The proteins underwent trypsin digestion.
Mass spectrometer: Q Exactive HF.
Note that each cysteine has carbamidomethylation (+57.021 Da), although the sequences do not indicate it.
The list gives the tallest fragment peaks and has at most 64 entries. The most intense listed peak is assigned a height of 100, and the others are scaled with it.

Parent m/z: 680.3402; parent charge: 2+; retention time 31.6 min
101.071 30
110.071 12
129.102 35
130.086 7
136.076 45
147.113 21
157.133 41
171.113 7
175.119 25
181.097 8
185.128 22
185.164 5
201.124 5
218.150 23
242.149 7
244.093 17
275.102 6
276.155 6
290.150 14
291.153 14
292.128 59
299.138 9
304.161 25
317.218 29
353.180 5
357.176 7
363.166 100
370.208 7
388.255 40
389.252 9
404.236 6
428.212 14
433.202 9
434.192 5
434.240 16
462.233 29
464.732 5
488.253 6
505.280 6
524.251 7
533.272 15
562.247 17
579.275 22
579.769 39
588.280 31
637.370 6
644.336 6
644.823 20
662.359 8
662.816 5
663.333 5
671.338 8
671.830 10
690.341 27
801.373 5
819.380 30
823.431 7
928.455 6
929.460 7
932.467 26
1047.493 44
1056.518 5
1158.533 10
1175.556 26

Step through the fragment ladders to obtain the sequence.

The precursor is at m/z 680.3402, its charge is 2+, and its neutral mass is 1358.666 Da.

Series: y; read from: C-terminus; start: water plus a proton (19.018):
y1 175.119: +156.101 = R
y2 304.161: +129.042 = E
y3 433.202: +129.041 = E
y4 562.247: +129.045 = E
y5 690.341: +128.094 = K
y6 819.380: +129.039 = E
y7 932.467: +113.087 = L/I
y8 1047.493: +115.026 = D
y9 1175.556: +128.063 = Q
From: last y ion; to: whole peptide (MH+); difference: 184.12 = maybe A + L/I; order not shown

b series, read from the N-terminus, starting from a proton (1.007):
b2 185.128: +184.121 = maybe A + L/I; order not shown
b4 428.212: +243.084 = maybe D + Q, or E + N, or G + W; order not shown
b ion 1056.518: +628.306 = residues not identified by this step
The gap from the last b ion to the whole peptide (MH+, less water) is 285.14, which corresponds to maybe E + R, or V + W; order not shown

Combined: {184.121}QDLEKEEER. These steps give only the mass of each gap. Leu and Ile weigh the same, so both are written L.

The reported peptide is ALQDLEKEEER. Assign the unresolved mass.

184.121: AL, 184.121 by calculation
The whole peptide comes to 1358.668 Da, against 1358.666 measured.

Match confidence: 0.99
Peak annotations:
mz,ion
101.07,Q immonium
157.13,a2
175.12,y1
185.13,b2
242.15,internal LQ
244.09,internal QD
304.16,y2
357.18,internal LQD
428.21,b4
433.20,y3
524.25,y8++
562.25,y4
579.28,y9-H2O++
579.77,y9-NH3++
588.28,y9++
644.82,y10++
671.34,p-H2O++
671.83,p-NH3++
690.34,y5
801.37,y6-H2O
819.38,y6
932.47,y7
1047.49,y8
1056.52,b9
1158.53,y9-NH3
1175.56,y9